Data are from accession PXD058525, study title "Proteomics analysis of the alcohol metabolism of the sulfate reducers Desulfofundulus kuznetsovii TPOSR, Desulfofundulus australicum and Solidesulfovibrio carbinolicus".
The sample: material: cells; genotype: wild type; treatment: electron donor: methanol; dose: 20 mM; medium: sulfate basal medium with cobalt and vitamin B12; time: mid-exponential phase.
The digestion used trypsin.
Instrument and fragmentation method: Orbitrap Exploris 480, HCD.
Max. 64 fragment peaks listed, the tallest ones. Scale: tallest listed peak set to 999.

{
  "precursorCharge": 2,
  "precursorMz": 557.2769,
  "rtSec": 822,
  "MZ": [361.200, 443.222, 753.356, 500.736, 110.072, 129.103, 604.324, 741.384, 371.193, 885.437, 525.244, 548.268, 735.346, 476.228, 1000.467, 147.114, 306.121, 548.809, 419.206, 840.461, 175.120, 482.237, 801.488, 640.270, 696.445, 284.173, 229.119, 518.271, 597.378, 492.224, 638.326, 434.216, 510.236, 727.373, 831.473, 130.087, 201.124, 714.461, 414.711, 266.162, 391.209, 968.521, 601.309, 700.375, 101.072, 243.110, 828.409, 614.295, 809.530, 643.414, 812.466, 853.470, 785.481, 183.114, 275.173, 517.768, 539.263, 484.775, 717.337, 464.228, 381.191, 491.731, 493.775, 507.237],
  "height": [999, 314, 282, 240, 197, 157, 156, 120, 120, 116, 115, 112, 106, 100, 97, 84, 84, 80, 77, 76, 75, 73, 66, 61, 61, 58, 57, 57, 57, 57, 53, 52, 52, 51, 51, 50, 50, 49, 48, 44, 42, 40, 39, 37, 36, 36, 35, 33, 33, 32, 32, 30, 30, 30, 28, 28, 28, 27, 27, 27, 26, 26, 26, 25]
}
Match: LDGSHKDWR
Match confidence: confident
Formula: C48H72N16O15; Calculated mass: 1112.5363 Da; Mass error: +2.6 ppm; Cleavages seen: 8 of 8; Precursor neutral mass: 1112.539 Da; Order taken from the database: none
Peaks accounted for: 110.07: imm(H), 175.12: y1, 201.12: a2, 229.12: b2, 266.16: int(HK), 361.20: y2, 371.19: y5 2+, 381.19: int(HKD), 414.71: y6 2+, 434.22: y7-H2O 2+, 443.22: y7 2+, 476.23: y3, 482.24: a5, 491.73: y8-H2O 2+, 492.22: b5-H2O, 500.74: y8 2+, 510.24: b5, 548.27: prec-H2O 2+, 604.32: y4, 638.33: b6, 735.35: b7-H2O, 741.38: y5, 753.36: b7, 828.41: y6, 885.44: y7, 1000.47: y8